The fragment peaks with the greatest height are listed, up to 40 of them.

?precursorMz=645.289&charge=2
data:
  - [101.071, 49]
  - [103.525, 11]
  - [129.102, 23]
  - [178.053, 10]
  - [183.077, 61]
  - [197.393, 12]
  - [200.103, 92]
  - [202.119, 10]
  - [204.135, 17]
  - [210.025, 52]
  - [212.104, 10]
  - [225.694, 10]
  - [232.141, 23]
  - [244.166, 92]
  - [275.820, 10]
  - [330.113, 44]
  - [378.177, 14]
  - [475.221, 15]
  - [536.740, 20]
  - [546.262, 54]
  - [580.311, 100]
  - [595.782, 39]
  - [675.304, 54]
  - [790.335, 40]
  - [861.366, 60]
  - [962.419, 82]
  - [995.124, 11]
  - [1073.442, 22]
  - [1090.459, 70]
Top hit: AQQTADEANE[+57.0215]R
ID confidence: very low
Peak labels: imm. Q 101.071, b2-NH3+ 183.077, b2+ 200.103, y3+ 475.221, y9-H2O++ 536.740, y4+ 546.262, y5+ 675.304, y6+ 790.335, y7+ 861.366, y8+ 962.419, y9-NH3+ 1073.442, y9+ 1090.459

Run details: Digested with trypsin. Instrument = Q Exactive.